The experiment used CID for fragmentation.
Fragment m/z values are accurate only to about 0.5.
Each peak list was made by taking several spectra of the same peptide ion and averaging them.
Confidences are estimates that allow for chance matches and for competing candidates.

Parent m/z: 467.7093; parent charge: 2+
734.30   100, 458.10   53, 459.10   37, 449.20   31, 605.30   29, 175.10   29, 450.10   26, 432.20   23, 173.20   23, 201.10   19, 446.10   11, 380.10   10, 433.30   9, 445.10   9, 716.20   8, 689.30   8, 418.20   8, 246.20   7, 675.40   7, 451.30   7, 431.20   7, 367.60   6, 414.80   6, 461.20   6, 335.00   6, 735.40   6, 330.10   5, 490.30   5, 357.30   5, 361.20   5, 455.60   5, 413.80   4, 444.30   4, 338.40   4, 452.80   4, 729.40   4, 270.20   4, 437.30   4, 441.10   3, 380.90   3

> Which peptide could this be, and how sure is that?
SLEDEDAR
Chance of being right: 0.99

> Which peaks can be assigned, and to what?
- a2, 173.20
- y1, 175.10
- b2, 201.10
- y2, 246.20
- b3, 330.10
- y3, 361.20
- b4, 445.10
- y4, 490.30
- y5, 605.30
- b6, 689.30
- y6-H2O, 716.20
- y6, 734.30
- y6 iso1, 735.40

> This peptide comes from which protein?
Condensin complex subunit 1 (cnd1, O94679), residues 1043 to 1050.